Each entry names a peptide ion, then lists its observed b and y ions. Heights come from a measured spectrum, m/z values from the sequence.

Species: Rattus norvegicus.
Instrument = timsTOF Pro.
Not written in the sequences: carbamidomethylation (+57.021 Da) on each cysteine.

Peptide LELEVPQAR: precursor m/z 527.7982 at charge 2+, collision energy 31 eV
356.218 / 57 (b3+)
471.267 / 90 (y4+)
485.261 / 80 (b4+)
570.336 / 49 (y5+)
584.329 / 88 (b5+)
699.378 / 100 (y6+)
812.462 / 100 (y7+)
941.505 / 11 (y8+)

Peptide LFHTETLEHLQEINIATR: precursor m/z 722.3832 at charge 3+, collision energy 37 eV
398.219 / 51 (b3+)
460.288 / 28 (y4+)
499.266 / 35 (b4+)
554.775 / 55 (b9++)
574.331 / 5 (y5+)
597.833 / 35 (y10++)
611.317 / 90 (b10++)
628.309 / 38 (b5+)
662.354 / 55 (y11++)
687.415 / 40 (y6+)
729.357 / 41 (b6+)
739.867 / 36 (b12++)
769.420 / 66 (y13++)
816.457 / 54 (y7+)
833.942 / 26 (y14++)
853.431 / 43 (b14++)
884.465 / 100 (y15++)
944.516 / 48 (y8+)
945.491 / 69 (b16++)
952.995 / 29 (y16++)
971.483 / 57 (b8+)
1026.529 / 20 (y17++)
1057.600 / 38 (y9+)
1108.542 / 22 (b9+)
1194.659 / 13 (y10+)

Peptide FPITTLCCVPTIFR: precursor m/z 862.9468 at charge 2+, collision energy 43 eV
245.128 / 24 (b2+)
358.213 / 77 (b3+)
459.260 / 71 (b4+)
536.319 / 73 (y4+)
560.308 / 66 (b5+)
633.372 / 100 (y5+)
673.392 / 58 (b6+)
732.440 / 62 (y6+)
892.471 / 63 (y7+)
993.453 / 44 (b8+)
1052.502 / 72 (y8+)
1165.586 / 10 (y9+)
1266.633 / 46 (y10+)

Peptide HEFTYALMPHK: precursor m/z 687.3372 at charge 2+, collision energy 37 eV
267.109 / 28 (b2+)
284.172 / 64 (y2+)
381.224 / 100 (y3+)
414.177 / 79 (b3+)
512.265 / 26 (y4+)
678.288 / 10 (b5+)
696.386 / 25 (y6+)
749.325 / 45 (b6+)
859.449 / 22 (y7+)
862.409 / 35 (b7+)
960.497 / 61 (y8+)
993.450 / 59 (b8+)
1107.566 / 65 (y9+)
1236.608 / 31 (y10+)

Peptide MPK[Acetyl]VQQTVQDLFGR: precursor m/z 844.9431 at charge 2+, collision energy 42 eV
232.140 / 42 (y2+)
379.209 / 31 (y3+)
399.206 / 24 (b3+)
492.293 / 21 (y4+)
498.274 / 41 (b4+)
607.320 / 29 (y5+)
626.333 / 27 (b5+)
735.378 / 100 (y6+)
754.392 / 34 (b6+)
834.447 / 55 (y7+)
855.439 / 46 (b7+)
935.495 / 39 (y8+)
954.508 / 20 (b8+)
1063.553 / 51 (y9+)
1191.612 / 33 (y10+)
1197.593 / 19 (b10+)
1290.680 / 11 (y11+)
1460.786 / 30 (y12+)

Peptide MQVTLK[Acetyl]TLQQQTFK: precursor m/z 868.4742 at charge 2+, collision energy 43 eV
260.106 / 45 (b2+)
294.181 / 24 (y2+)
359.175 / 52 (b3+)
395.229 / 33 (y3+)
460.222 / 100 (b4+)
523.287 / 17 (y4+)
573.307 / 40 (b5+)
651.346 / 27 (y5+)
743.412 / 26 (b6+)
779.405 / 33 (y6+)
844.460 / 34 (b7+)
892.489 / 22 (y7+)
957.544 / 14 (b8+)
993.536 / 68 (y8+)
1085.602 / 26 (b9+)
1163.642 / 28 (y9+)
1213.661 / 11 (b10+)
1276.726 / 8 (y10+)
1341.719 / 18 (b11+)
1377.774 / 24 (y11+)
1476.842 / 5 (y12+)